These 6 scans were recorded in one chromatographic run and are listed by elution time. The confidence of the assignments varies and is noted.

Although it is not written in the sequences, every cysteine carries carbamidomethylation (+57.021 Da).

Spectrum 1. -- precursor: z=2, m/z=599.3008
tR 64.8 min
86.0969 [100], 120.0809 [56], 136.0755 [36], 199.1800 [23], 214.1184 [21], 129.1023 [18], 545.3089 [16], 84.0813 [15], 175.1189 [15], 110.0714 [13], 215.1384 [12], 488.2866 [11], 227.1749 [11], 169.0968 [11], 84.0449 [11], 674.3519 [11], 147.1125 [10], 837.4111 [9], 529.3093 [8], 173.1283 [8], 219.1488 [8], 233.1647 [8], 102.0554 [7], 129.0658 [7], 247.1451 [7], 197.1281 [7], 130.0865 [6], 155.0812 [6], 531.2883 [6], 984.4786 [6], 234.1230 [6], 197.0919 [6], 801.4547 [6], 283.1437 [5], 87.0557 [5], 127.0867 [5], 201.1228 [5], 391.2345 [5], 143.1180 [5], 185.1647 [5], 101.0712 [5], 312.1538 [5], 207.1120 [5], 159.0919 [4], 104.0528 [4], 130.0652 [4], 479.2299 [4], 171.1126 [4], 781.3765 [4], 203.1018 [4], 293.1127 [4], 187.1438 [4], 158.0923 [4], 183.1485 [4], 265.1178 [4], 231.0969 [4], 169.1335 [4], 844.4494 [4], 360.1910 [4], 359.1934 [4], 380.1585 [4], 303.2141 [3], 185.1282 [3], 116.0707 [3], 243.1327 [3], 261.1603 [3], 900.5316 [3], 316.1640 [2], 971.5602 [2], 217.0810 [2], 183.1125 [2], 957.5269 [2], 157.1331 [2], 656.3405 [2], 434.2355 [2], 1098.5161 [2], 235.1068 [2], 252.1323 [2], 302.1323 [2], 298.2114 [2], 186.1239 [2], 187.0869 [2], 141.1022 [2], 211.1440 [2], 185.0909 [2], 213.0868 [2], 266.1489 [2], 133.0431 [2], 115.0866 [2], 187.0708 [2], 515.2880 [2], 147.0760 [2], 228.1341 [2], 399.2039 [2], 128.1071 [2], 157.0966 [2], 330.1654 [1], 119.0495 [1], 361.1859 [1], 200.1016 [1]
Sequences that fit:
- GGFLGIEYEGR, low, 55%
- other, low, 45%
Interpreted peaks:
| m/z | ion |
|---|---|
| 86.10 | imm. L/I |
| 120.08 | imm. F |
| 136.08 | imm. Y |
| 545.31 | b6 |
| 175.12 | y1 |
| 84.04 | imm. E-H2O |
| 674.35 | b7 |
| 837.41 | b8 |
| 102.06 | imm. E |
| 234.12 | a3 |
| 87.06 | a2 |
| 158.09 | y1-NH3 |
| 656.34 | b7-H2O |
| 361.19 | y3 |

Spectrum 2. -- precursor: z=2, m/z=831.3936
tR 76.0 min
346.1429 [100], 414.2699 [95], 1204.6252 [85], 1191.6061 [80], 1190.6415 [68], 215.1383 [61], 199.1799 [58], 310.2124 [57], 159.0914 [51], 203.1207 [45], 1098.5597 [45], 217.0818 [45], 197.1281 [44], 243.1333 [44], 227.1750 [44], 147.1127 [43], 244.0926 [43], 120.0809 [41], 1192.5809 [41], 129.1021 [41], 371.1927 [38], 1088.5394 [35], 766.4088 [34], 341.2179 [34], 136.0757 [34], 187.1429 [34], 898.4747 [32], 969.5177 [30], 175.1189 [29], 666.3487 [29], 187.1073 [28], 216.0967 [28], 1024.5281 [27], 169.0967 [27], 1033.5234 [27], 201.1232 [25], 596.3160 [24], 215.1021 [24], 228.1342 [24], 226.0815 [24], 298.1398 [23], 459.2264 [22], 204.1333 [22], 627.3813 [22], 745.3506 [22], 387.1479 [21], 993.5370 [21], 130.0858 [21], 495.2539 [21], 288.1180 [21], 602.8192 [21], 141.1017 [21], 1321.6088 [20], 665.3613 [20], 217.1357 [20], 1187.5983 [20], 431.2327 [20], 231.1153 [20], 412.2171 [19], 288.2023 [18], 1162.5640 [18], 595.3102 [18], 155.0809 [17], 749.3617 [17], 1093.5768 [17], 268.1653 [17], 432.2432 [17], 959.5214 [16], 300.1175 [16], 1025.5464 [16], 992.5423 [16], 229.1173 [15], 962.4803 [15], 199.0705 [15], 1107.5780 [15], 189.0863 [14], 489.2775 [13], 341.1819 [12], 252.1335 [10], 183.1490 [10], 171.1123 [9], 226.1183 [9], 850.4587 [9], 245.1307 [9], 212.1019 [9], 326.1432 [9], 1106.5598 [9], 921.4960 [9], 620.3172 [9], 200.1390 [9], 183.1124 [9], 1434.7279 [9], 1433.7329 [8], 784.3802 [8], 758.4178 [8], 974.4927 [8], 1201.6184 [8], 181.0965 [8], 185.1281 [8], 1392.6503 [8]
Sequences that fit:
- ATPAESDGAIMEWVGK, fairly high, 90%
Molecular formula: C72H112N18O25S
Interpreted peaks:
| m/z | ion |
|---|---|
| 159.09 | imm. W |
| 147.11 | y1 |
| 1192.58 | y11 |
| 129.10 | y1-H2O |
| 187.11 | y2-NH3 |
| 204.13 | y2 |
| 745.35 | y14 2+ |
| 130.09 | y1-NH3 |
| 1321.61 | y12 |
| 155.08 | b2-H2O |
| 749.36 | y6 |
| 489.28 | y4 |
| 341.18 | b4 |
| 252.13 | b3-H2O |
| 1392.65 | y13 |

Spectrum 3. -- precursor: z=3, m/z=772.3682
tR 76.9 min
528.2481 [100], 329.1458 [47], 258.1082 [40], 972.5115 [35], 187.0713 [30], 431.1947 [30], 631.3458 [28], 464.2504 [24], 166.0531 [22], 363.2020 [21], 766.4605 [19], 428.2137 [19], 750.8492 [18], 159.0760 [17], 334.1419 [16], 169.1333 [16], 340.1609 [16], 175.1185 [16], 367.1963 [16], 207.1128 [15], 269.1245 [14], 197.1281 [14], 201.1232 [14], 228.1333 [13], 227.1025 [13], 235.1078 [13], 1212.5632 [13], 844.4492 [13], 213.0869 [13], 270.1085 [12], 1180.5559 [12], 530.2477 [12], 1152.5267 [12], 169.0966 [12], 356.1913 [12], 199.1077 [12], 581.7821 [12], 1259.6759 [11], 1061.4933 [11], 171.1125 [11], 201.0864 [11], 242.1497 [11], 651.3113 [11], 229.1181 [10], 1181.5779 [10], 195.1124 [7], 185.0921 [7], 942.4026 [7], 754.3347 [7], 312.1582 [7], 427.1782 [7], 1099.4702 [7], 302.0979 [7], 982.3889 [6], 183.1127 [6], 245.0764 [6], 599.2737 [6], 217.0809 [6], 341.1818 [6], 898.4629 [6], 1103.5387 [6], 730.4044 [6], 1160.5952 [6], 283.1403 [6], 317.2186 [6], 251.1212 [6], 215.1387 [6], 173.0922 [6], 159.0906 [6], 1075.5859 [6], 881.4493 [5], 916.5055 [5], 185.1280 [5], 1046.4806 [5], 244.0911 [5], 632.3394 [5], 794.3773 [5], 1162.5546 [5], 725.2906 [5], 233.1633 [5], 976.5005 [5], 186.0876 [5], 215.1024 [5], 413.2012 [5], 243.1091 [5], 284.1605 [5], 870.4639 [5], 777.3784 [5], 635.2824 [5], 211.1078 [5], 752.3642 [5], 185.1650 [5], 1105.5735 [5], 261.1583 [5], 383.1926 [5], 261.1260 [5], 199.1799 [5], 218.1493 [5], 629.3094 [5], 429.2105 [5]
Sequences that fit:
- GPNAPDVDM[Oxidation]SVLMGANVANEVAK, high, 99%
Molecular formula: C96H159N27O35S2
Interpreted peaks:
| m/z | ion |
|---|---|
| 972.51 | y10 |
| 631.35 | y6 |
| 340.16 | b4 |
| 269.12 | b3 |
| 201.12 | y2-NH3 |
| 1212.56 | b12 |
| 844.45 | y8 |
| 651.31 | b7 |
| 1099.47 | b11 |
| 982.39 | b10-H2O |
| 898.46 | y9-NH3 |
| 1103.54 | y11 |
| 730.40 | y7 |
| 317.22 | y3 |
| 218.15 | y2 |

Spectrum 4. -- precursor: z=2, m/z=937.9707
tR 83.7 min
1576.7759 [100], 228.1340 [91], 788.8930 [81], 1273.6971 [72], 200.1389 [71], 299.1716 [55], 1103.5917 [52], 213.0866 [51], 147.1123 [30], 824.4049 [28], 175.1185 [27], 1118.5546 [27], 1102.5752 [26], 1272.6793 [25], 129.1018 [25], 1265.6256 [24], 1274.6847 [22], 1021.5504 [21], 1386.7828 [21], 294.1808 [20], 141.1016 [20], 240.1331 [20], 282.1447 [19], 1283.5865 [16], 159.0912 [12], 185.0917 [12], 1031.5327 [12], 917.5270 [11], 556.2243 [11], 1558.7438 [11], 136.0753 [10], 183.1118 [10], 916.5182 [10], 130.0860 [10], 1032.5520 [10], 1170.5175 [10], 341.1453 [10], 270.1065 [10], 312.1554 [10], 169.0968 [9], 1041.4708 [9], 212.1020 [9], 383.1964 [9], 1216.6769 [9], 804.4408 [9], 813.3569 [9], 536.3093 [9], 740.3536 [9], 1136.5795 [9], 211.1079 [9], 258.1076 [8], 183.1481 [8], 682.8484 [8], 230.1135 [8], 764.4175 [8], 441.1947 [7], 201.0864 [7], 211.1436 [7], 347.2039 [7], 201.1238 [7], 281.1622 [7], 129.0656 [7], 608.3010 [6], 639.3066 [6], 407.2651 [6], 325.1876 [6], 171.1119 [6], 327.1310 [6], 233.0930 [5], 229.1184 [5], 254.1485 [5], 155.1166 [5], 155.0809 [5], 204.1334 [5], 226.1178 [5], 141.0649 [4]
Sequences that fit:
- NLAPDVEDEKLDELFK, high, 99%
Molecular formula: C83H131N19O30
Interpreted peaks:
| m/z | ion |
|---|---|
| 1576.78 | y13 |
| 228.13 | b2 |
| 788.89 | y13 2+ |
| 200.14 | a2 |
| 299.17 | b3 |
| 213.09 | int PD |
| 147.11 | y1 |
| 824.40 | y14 2+ |
| 129.10 | y1-H2O |
| 1265.63 | y10 |
| 1021.55 | y8 |
| 294.18 | y2 |
| 141.10 | int AP-CO |
| 282.14 | b3-NH3 |
| 185.09 | int PD-CO |
| 556.22 | int PDVED |
| 1558.74 | y13-H2O |
| 130.09 | y1-NH3 |
| 312.16 | int PDV |
| 169.10 | int AP |
| 536.31 | y4 |
| 740.35 | y12 2+ |
| 1136.58 | y9 |
| 211.11 | b2-NH3 |
| 682.85 | y11 2+ |
| 764.42 | y6 |
| 441.19 | int PDVE |
| 201.12 | int VE-CO |
| 281.16 | b3-H2O |
| 407.27 | y3 |
| 229.12 | int VE |

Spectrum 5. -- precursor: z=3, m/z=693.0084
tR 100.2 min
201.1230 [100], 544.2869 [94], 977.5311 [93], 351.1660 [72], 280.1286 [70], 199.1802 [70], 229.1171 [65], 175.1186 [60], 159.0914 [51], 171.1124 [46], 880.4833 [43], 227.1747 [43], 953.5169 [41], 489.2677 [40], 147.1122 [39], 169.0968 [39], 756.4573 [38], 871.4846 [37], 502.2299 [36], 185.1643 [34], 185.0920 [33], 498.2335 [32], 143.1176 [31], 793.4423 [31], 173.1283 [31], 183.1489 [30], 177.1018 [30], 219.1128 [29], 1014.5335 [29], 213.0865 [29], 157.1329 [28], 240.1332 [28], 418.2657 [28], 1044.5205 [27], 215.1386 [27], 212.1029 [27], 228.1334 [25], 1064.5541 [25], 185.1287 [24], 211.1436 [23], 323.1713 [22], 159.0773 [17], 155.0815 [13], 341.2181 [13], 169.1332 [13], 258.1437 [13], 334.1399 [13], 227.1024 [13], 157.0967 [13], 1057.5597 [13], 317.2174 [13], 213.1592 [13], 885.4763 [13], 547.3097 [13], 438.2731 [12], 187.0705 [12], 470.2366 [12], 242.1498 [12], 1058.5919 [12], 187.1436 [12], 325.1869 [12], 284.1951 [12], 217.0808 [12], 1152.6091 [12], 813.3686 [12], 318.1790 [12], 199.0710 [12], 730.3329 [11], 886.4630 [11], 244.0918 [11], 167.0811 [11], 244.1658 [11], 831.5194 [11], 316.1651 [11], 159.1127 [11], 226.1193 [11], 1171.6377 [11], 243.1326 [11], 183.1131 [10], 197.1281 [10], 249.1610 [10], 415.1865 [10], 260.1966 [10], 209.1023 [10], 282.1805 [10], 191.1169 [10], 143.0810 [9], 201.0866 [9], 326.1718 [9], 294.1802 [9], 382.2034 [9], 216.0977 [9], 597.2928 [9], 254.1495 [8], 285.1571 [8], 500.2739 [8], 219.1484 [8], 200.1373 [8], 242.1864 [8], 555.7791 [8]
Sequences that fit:
- [Gln->pyro-Glu]-QAPAFADLDTSPSVFETGIK, high, 99%
Molecular formula: C94H141N21O32
Interpreted peaks:
| m/z | ion |
|---|---|
| 201.12 | y4-NH3 2+ |
| 977.53 | y9 |
| 351.17 | b4 |
| 280.13 | b3 |
| 880.48 | y8 |
| 489.27 | y9 2+ |
| 147.11 | y1 |
| 502.23 | int PAFAD |
| 498.23 | b5 |
| 793.44 | y7 |
| 240.13 | int APA |
| 418.27 | y4 |
| 1064.55 | y10 |
| 323.17 | a4 |
| 155.08 | a2 |
| 334.14 | b4-NH3 |
| 317.22 | y3 |
| 547.31 | y5 |
| 470.24 | a5 |
| 316.17 | int PAF |
| 159.11 | y3 2+ |
| 260.20 | y2 |
| 242.19 | y2-H2O |

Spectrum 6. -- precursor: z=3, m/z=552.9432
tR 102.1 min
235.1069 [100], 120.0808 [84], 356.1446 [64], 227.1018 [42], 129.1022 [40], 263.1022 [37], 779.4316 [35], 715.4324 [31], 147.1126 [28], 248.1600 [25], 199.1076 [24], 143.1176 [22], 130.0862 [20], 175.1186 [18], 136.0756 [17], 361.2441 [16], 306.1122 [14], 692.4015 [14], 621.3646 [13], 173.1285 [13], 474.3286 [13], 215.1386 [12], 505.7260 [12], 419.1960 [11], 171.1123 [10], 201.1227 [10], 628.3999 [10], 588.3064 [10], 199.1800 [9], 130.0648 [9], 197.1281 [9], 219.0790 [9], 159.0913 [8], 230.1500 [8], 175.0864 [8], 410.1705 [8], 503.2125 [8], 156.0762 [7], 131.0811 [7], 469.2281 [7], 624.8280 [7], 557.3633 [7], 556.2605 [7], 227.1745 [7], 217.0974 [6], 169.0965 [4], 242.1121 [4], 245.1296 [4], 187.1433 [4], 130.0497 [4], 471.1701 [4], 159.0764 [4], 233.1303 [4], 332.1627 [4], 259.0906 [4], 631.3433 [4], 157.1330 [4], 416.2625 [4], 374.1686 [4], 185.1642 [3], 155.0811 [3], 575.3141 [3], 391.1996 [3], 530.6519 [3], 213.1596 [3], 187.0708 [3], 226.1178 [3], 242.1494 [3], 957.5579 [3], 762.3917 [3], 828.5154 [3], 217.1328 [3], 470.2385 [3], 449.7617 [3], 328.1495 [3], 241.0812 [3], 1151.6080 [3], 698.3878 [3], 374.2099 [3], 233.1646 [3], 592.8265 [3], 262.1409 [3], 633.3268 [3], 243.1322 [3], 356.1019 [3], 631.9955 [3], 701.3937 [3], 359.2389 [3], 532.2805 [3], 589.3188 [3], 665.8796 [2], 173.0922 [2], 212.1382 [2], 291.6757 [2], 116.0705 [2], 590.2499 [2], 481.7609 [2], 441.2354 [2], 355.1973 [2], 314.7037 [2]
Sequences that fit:
- DFFPEEISAM[Oxidation]ILTK, high, 99%
Molecular formula: C76H117N15O24S
Interpreted peaks:
| m/z | ion |
|---|---|
| 235.11 | a2 |
| 120.08 | imm. F |
| 356.14 | int PEE |
| 129.10 | y1-H2O |
| 263.10 | b2 |
| 779.43 | y7 |
| 715.43 | y7-CH4SO |
| 147.11 | y1 |
| 248.16 | y2 |
| 130.09 | y1-NH3 |
| 361.24 | y3 |
| 306.11 | int SAM[Oxidation] |
| 692.40 | y6 |
| 621.36 | y5 |
| 474.33 | y4 |
| 419.20 | int ISAM[Oxidation] |
| 628.40 | y6-CH4SO |
| 230.15 | y2-H2O |
| 410.17 | b3 |
| 503.21 | int FPEE |
| 469.23 | int PEEI |
| 557.36 | y5-CH4SO |
| 556.26 | int PEEIS |
| 332.16 | int AM[Oxidation]I |
| 374.17 | int FPE |
| 957.56 | y9-CH4SO |
| 828.52 | y8-CH4SO |
| 374.21 | int M[Oxidation]IL |
| 116.07 | y2-NH3 2+ |

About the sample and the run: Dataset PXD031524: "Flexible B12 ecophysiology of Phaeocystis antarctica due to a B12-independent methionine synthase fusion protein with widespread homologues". The sample analysed here came from Phaeocystis antarctica. Tryptic digests of culture proteins; trap and C18 reverse-phase nano-LC (140 min gradient) on a Q Exactive Orbitrap, data-dependent top-10 MS2, label-free. Digested with trypsin. Note that the instrument was Q Exactive.